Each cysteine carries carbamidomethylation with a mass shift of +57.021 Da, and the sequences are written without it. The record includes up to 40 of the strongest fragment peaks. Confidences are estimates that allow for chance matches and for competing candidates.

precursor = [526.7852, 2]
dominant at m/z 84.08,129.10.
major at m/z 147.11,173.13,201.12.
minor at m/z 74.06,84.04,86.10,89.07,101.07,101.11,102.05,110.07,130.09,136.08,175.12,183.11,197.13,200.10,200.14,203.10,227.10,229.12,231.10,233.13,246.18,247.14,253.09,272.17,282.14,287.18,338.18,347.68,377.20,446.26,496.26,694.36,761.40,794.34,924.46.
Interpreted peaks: 74.06 Imm-T, 84.04 Imm-E-H2O, 84.08 Imm-K-NH3, 101.11 a1, 102.05 Imm-E, 129.10 y1-H2O, 130.09 y1-NH3, 136.08 Imm-Y, 147.11 y1, 246.18 y2, 446.26 y4, 761.40 y7, 924.46 y8
Proposed peptide: KYTVDEAVK [confident, 99%]
Chemical formula: C47H77N11O16
Matched intensity: 53%
Backbone bonds with an ion: 5 of 8
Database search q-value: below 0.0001
Source protein: Plectin b (LOC115567390, A0A671WSJ2)
Location: 3119-3127
Species: Sparus aurata
Neutral mass: 1051.556 Da

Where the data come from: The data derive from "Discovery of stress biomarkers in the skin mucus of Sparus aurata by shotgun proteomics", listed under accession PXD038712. Biological source: Sparus aurata. The sample: material: skin mucus; treatment: hypoxia. The digesting enzyme was trypsin. These spectra were measured on Q Exactive.